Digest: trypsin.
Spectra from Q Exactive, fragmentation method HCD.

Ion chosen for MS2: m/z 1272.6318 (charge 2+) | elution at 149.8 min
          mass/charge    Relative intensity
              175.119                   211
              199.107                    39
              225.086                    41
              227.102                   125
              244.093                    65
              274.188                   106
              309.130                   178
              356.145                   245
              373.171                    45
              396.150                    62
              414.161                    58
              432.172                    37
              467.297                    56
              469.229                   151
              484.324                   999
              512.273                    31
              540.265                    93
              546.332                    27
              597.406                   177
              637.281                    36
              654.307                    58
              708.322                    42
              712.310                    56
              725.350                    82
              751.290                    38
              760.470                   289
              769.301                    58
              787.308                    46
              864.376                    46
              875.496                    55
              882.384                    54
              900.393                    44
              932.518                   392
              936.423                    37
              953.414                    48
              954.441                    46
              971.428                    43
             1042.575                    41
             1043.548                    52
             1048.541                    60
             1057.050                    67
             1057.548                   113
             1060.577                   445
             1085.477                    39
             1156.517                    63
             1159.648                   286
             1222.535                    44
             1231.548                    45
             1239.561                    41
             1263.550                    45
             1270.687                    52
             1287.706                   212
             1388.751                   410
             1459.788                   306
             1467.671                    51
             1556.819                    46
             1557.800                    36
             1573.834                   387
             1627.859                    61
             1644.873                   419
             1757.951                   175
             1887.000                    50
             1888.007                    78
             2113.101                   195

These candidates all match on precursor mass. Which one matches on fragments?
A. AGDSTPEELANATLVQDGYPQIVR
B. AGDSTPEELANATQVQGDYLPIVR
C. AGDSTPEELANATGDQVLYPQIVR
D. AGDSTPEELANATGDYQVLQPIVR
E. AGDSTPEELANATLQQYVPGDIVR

B. b and y ions that find a matching peak: 18 for A, 25 for B, 18 for C, 19 for D and 18 for E.

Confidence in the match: confident
Identified fragments: {"y1": 175.12, "int TP": 199.11, "int PE": 227.10, "b3": 244.09, "y2": 274.19, "int PEE": 356.15, "b5-H2O": 414.16, "b5": 432.17, "y4-NH3": 467.30, "int PEEL": 469.23, "y4": 484.32, "int PEELA": 540.27, "y5": 597.41, "int PEELAN": 654.31, "y6": 760.47, "b8-H2O": 769.30, "b8": 787.31, "y7": 875.50, "b9-H2O": 882.38, "b9": 900.39, "y8": 932.52, "b10-H2O": 953.41, "b10": 971.43, "y9-H2O": 1042.58, "y9-NH3": 1043.55, "y19-NH3++": 1048.54, "y19++": 1057.05, "y19++ 13C": 1057.55, "y9": 1060.58, "b11": 1085.48, "b12": 1156.52, "y10": 1159.65, "y11-NH3": 1270.69, "y11": 1287.71, "y12": 1388.75, "y13": 1459.79, "b15-NH3": 1467.67, "y14": 1573.83, "y15": 1644.87, "y16": 1757.95, "y17": 1887.00, "y17 13C": 1888.01, "y19": 2113.10}